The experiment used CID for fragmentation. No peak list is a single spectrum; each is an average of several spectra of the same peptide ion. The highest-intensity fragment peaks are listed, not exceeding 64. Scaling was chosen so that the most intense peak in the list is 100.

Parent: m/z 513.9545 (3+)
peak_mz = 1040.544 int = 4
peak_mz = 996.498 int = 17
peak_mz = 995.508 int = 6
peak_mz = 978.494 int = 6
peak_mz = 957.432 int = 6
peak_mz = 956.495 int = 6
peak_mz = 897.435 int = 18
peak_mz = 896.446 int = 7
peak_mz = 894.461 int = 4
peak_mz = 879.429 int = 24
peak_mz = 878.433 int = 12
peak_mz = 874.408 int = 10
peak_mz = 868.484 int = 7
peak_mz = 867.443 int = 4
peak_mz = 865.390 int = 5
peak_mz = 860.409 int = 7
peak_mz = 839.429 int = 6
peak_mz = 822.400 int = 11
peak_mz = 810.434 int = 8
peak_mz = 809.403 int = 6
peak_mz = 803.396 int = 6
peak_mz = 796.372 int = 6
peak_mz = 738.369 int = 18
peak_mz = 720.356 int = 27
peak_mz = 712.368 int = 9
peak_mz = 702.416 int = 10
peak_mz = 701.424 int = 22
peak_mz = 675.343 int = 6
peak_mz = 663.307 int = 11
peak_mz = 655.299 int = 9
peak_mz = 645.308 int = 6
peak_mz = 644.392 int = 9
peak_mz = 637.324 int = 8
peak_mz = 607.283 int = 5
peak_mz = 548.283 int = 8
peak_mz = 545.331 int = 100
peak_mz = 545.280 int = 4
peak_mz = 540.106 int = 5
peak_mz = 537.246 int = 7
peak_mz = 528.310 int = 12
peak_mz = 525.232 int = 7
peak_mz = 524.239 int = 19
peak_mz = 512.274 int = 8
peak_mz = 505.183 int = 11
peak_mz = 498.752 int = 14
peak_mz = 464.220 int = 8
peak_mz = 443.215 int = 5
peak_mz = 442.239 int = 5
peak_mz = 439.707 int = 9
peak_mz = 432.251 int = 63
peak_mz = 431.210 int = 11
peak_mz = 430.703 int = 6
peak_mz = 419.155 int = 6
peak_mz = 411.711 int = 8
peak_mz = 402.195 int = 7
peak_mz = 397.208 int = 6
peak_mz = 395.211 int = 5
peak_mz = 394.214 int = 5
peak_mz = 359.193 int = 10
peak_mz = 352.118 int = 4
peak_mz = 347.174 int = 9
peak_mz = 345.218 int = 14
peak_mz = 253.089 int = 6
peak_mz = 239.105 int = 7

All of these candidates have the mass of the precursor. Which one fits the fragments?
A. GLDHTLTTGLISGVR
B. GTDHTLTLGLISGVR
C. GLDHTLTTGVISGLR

GLDHTLTTGVISGLR, listed as C. Matched ions (b and y): 7 for A, 4 for B and 11 for C.

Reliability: very strong
Identified fragments: 345.218 (y3), 432.251 (y4), 545.331 (y5), 644.392 (y6), 701.424 (y7), 524.239 (b5), 637.324 (b6), 738.369 (b7), 839.429 (b8), 896.446 (b9), 995.508 (b10), 528.310 (y5-NH3), 720.356 (b7-H2O), 878.433 (b9-H2O), 439.707 (b9-H2O 2+), 253.089 (int DH), 359.193 (int TTGV), 702.416 (y7 isotope)